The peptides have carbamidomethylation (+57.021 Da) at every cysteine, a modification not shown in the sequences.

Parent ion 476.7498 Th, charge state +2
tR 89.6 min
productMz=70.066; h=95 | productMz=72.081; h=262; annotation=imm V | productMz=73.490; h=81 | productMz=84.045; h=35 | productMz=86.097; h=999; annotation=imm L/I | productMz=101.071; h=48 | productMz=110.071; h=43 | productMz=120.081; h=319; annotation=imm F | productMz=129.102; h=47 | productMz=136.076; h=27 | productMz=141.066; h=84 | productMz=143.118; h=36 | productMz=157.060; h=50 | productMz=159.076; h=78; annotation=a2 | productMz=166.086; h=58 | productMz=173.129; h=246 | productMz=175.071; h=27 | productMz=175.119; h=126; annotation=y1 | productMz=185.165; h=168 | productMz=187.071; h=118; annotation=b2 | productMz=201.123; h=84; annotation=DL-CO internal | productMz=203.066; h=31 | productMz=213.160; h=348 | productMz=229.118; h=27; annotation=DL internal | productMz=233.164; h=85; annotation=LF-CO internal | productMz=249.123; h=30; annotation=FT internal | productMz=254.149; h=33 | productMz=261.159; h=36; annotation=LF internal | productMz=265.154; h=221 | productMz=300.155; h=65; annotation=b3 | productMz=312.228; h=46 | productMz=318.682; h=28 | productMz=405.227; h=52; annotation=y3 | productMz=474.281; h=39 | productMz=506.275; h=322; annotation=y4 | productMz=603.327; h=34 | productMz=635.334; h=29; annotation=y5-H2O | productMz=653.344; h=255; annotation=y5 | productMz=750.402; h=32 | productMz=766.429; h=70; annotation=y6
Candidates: {"ADLFTMVR": "99%"}
Modifications: none
Elemental formula: C42H69N11O12S
Calculated monoisotopic mass: 951.4848 Da
Explained intensity: 61%
Bonds covered: 5 of 7
From protein: Acetylserotonin O-methyltransferase (NEMVEDRAFT_v1g179511, A7RLU9)
Species: Nematostella vectensis
Neutral mass: 951.485 Da

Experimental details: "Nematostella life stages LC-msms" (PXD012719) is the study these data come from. Sample species: Nematostella vectensis. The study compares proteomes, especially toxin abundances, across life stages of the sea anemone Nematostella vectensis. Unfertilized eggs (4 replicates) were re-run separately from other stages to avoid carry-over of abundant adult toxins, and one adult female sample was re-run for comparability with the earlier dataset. Enzymatic digestion was performed using trypsin. MS/MS on Q Exactive, fragmentation by HCD.